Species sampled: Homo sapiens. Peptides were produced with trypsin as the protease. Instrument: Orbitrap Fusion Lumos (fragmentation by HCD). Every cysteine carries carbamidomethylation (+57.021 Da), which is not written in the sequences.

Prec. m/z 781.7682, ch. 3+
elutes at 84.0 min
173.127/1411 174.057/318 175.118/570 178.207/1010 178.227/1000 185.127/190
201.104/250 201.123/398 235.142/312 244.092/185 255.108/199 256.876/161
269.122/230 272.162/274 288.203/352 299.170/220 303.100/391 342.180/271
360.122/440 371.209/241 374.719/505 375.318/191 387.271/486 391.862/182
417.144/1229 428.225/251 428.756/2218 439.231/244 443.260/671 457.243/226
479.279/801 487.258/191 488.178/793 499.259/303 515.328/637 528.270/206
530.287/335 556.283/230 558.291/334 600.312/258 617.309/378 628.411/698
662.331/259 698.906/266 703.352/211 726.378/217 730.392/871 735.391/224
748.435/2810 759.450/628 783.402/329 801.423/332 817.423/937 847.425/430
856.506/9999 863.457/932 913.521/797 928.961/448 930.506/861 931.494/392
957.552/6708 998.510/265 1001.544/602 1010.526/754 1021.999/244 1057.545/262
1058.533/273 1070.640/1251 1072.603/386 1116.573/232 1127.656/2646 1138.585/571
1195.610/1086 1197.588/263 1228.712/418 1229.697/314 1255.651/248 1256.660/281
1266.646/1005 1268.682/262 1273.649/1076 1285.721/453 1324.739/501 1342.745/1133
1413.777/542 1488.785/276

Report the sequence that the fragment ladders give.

Precursor: m/z 781.7682; charge: 3+; neutral mass: 2342.283 Da.

Reading from the C-terminal end, the y series starts at water plus a proton (19.018):
y1 175.118: +156.100 = R
y2 288.203: +113.085 = L/I
y3 387.271: +99.068 = V
y4 515.328: +128.057 = Q
y5 628.411: +113.083 = L/I
y6 759.450: +131.039 = M
y7 856.506: +97.056 = P
y8 957.552: +101.046 = T
y9 1070.640: +113.088 = L/I
y10 1127.656: +57.016 = G
y11 1228.712: +101.056 = T
y12 1285.721: +57.009 = G
y13 1342.745: +57.024 = G
y14 1413.777: +71.032 = A
The whole peptide (MH+) lies 929.51 above the last y ion, matching an open gap

Here is the b series, read from the N-terminus and starting from a proton (1.007):
b2 201.123: +200.116 = a gap that could be L/I + S, or T + V
b? 443.260: +242.137 = a gap that could be E + L/I, or K + N
b? 530.287: +87.027 = S
b? 817.423: +287.136 = a gap that could be M + R, or T + W
b? 930.506: +113.083 = L/I
b? 1001.544: +71.038 = A
b? 1273.649: +272.105 = an open gap

What the steps support is (200.116 Da)(242.137 Da)S(287.136 Da)LAGGTGLTPMLQVLR; they leave the rest open. Each L may be isoleucine.

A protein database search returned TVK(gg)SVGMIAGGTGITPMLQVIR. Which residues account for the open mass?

Gap 200.116 -> TV (200.116)
Gap 242.137 -> K(gg) (242.138)
Gap 287.136 -> VGM (287.130)
Its calculated mass is 2342.281 Da, and the precursor gives 2342.283.

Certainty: 0.99
Labelled peaks:
173.127	a2
175.118	y1
185.127	int(IA)
201.123	b2
272.162	int(TGI)
288.203	y2
299.170	int(IAGG)
387.271	y3
428.756	y7^2+
443.260	b3
457.243	b8-17^2+
479.279	y8^2+
515.328	y4
530.287	b4
558.291	b11^2+
600.312	b12-17^2+
628.411	y5
735.391	b15-18^2+
759.450	y6
817.423	b7
856.506	y7
930.506	b8
957.552	y8
1001.544	b9
1070.640	y9
1127.656	y10
1228.712	y11
1255.651	b13-18
1256.660	b13-18 iso1
1273.649	b13
1285.721	y12
1324.739	y13-18
1342.745	y13
1413.777	y14